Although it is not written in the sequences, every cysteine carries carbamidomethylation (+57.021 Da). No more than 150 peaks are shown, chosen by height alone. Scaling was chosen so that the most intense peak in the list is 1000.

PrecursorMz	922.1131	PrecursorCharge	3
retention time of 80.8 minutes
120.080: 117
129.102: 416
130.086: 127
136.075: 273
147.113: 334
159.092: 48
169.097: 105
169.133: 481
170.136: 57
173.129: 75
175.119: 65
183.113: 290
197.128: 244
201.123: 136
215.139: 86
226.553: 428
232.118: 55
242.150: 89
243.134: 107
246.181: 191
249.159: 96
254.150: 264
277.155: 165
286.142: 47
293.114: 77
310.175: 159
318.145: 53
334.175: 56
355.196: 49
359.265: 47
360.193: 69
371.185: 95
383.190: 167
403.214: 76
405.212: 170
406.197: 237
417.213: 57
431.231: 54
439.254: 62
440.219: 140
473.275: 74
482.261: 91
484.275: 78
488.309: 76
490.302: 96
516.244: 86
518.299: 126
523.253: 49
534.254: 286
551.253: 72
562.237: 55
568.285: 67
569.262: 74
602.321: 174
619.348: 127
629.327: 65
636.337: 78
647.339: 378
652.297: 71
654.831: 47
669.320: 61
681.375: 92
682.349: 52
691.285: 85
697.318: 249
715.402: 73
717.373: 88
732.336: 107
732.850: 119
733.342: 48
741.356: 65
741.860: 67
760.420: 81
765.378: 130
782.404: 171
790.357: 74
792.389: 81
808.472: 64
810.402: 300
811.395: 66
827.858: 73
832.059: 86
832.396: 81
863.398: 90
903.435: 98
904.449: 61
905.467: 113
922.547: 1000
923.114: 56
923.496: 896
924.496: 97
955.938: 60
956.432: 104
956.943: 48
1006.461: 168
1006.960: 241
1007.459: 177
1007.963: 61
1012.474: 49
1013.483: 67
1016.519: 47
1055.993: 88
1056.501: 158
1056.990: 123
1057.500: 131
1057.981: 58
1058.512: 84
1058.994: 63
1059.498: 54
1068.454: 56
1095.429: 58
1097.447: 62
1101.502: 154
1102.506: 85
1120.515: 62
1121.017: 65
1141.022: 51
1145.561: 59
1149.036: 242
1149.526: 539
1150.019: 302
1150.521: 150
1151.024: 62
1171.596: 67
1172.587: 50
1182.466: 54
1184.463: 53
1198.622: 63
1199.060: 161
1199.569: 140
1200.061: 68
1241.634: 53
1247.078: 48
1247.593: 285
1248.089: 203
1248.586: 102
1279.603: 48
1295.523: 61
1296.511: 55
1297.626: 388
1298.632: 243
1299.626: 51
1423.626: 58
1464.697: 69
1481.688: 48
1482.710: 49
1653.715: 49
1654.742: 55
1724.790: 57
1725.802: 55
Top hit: LSAPVGEVTWAGDW[+15.9949]QRYDNDEIVK 0.70; or something unlisted 0.30
Observed mass: 2763.317 Da
Peak identities: y1-H2O at 129.102, y1-NH3 at 130.086, immonium Y at 136.075, y1 at 147.113, immonium W at 159.092, a2 at 173.129, b2-H2O at 183.113, b2 at 201.123, y2 at 246.181, b3-H2O at 254.150, int(VGE) at 286.142, int(SAPV) at 355.196, y3 at 359.265, int(PVGE) at 383.190, int(PVGEV) at 482.261, y4 at 488.309, int(EVTW) at 516.244, b7-H2O at 636.337, y6 at 717.373, y11++ at 741.356, y11++ M+1 at 741.860, y12-NH3++ at 790.357, y15++ at 955.938, y15++ M+1 at 956.432, y16++ at 1006.461, y16++ M+1 at 1006.960, y16++ M+2 at 1007.459, y16++ M+3 at 1007.963, y17++ at 1055.993, y17++ M+1 at 1056.501, y18++ at 1120.515, y18++ M+1 at 1121.017, y19++ at 1149.036, y21++ at 1247.078, y11 at 1481.688, y14 at 1724.790, y14 M+1 at 1725.802

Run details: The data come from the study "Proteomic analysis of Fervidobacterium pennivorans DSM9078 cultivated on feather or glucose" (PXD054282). The biological material was derived from Fervidobacterium pennivorans DSM 9078. The sample: strain: DSM 9078; genome: CP003260. Protein cleavage by trypsin. The peptides were measured on Orbitrap Exploris 480.